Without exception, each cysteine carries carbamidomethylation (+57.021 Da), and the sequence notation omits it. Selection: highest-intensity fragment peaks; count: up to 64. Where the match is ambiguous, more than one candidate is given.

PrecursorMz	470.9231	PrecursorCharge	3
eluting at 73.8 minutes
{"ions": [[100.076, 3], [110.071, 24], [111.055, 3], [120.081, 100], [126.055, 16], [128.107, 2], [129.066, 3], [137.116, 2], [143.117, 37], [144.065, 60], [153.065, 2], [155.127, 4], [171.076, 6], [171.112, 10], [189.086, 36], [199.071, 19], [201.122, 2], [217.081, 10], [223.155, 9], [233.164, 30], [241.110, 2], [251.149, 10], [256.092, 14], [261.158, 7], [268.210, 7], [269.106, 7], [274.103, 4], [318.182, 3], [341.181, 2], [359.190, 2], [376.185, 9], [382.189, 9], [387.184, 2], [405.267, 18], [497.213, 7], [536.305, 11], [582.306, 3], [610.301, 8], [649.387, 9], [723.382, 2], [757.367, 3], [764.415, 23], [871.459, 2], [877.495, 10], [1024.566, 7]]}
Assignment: DTGIFLDLMHLK[Label:13C(6)15N(2)]
Match probability: 0.99
Modifications: a heavy SILAC label on K12
Intensity explained: 78%
Backbone bonds with an ion: 10 of 11
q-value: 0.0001
Species: Homo sapiens
What each peak is:
m/z 155.127: y1
m/z 268.210: y2
m/z 405.267: y3
m/z 536.305: y4
m/z 649.387: y5
m/z 764.415: y6
m/z 877.495: y7
m/z 1024.566: y8
m/z 217.081: b2
m/z 274.103: b3
m/z 387.184: b4
m/z 137.116: y1-H2O
m/z 199.071: b2-H2O
m/z 256.092: b3-H2O
m/z 189.086: a2
m/z 359.190: a4
m/z 143.117: int. GI-CO
m/z 171.112: int. GI
m/z 223.155: int. HL-CO
m/z 233.164: int. IF-CO
m/z 241.110: int. MH-CO
m/z 251.149: int. HL
m/z 261.158: int. IF
m/z 269.106: int. MH
m/z 376.185: int. FLD
m/z 382.189: int. LMH
m/z 497.213: int. DLMH
m/z 110.071: immonium H
m/z 120.081: immonium F

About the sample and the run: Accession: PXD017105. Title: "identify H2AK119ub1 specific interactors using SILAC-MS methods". The origin of the sample is Homo sapiens. Conditions of this sample: strain: HEK293T; material: nuclear extract pull-down; extract: mononucleosome pull-down, in-gel digest; bait: H2AK119ub1 mononucleosome and unmodified H2A mononucleosome mixed. The digest was prepared with trypsin. The spectra come from Q Exactive, and fragmentation was by HCD.